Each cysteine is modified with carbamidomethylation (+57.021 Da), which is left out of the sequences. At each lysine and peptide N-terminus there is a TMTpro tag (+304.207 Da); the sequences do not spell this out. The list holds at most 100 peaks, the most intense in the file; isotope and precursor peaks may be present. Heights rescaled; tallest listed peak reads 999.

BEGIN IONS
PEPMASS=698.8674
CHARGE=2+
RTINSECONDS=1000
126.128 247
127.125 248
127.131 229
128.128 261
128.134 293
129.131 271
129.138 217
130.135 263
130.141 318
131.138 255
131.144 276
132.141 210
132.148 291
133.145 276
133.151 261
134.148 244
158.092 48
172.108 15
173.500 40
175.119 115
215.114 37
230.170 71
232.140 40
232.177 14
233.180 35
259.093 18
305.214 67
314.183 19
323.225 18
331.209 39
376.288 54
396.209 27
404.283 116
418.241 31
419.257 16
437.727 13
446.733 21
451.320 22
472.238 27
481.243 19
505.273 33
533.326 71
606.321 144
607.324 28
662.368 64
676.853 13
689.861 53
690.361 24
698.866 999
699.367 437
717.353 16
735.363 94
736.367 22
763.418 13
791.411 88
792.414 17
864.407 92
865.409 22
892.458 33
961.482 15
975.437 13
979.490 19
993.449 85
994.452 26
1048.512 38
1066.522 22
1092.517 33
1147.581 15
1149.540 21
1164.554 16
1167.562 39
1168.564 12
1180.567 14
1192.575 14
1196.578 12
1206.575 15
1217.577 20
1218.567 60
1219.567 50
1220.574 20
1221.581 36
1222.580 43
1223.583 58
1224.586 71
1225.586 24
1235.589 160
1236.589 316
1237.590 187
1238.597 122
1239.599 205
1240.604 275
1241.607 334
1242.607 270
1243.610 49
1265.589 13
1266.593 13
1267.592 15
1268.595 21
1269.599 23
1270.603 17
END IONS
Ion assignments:
ion	m/z
y1+ +R	175.119
y2+ +G	232.140
y3+ +V	331.209
y4+ +S	418.241
y5+ +S	505.273
y6+ +T	606.321
y7+ +E	735.363
y8+ +E	864.407
y9+ +E	993.449
b1+ +V	404.283
b2+ +E	533.326
b3+ +E	662.368
b4+ +E	791.411
b5+ +T	892.458
b6+ +S	979.490
b7+ +S	1066.522
y1-NH3+	158.092
y2-NH3+	215.114
y3-NH3+	314.183
y7-H2O+	717.353
y9-H2O+	975.437
b6-H2O+	961.482
b7-H2O+	1048.512
b8-H2O+	1147.581
a1+	376.288
a4+	763.418
prec-H2O++	689.861
prec++	698.866
tag ion	305.214
reporter	126.128
reporter	127.125
reporter	127.131
reporter	128.128
reporter	128.134
reporter	129.131
reporter	129.138
reporter	130.135
reporter	130.141
reporter	131.138
reporter	131.144
reporter	132.141
reporter	132.148
reporter	133.145
reporter	133.151
reporter	134.148
y6+ 13C	607.324
prec-H2O++ 13C	690.361
prec++ 13C	699.367
y7+ 13C	736.367
b4+ 13C	792.414
y8+ 13C	865.409
y9+ 13C	994.452
Peptide: VEEETSSVGR 99%
Mods: only the fixed ones; Formula: C51[13C]7H98N14[15N]2O23; Error: +2.6 ppm; Intensity explained: 71%; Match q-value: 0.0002; Taxon: Rattus norvegicus; Stretches of unproven order: none

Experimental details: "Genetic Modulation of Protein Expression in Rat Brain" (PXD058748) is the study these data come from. Species: Rattus norvegicus. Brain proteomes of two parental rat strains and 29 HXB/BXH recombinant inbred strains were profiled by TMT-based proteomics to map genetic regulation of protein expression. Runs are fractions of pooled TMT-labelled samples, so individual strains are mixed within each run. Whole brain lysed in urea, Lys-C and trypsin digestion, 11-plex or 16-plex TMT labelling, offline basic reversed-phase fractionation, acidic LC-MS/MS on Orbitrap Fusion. The sample: material: whole brain. Protein digestion was performed with trypsin. The measurements used Orbitrap Fusion as the mass spectrometer and HCD for fragmentation.